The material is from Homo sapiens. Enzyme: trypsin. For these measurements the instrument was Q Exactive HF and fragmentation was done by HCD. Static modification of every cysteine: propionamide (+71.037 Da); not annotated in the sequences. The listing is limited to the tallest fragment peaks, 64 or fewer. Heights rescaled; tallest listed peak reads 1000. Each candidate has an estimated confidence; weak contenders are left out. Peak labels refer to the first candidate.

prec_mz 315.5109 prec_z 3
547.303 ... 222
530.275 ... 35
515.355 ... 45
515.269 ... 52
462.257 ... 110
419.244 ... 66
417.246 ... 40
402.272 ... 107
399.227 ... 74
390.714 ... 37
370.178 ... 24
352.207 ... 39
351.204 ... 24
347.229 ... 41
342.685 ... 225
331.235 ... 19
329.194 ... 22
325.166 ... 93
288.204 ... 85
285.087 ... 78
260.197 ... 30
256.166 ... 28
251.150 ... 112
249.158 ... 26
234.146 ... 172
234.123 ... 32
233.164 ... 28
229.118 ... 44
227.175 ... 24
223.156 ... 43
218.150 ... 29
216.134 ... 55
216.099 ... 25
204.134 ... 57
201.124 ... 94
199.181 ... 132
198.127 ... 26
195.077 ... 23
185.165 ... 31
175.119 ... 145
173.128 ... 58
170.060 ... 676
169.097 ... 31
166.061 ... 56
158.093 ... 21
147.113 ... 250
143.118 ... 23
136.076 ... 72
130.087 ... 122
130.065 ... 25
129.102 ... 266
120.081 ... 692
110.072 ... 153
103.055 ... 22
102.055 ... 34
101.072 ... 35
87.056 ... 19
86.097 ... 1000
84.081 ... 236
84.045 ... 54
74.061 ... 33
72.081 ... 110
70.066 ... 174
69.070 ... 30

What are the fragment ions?
175.119 y1, 288.204 y2, 419.244 y3, 547.303 y4, 342.685 y5++, 399.227 y6++, 158.093 y1-NH3, 530.275 y4-NH3, 390.714 y6-NH3++, 233.164 a2, 223.156 internal LH-CO, 251.150 internal LH, 84.045 Q-NH3 immonium, 86.097 L/I immonium, 101.072 Q immonium, 110.072 H immonium, 120.081 F immonium

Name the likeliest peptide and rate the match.
FLHQMIR, 99%

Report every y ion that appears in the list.
y1, y2, y3, y4, y5 and y6.

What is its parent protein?
WASH complex subunit 5 (WASHC5, Q12768), residues 530 to 536.

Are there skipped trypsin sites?
No site was missed.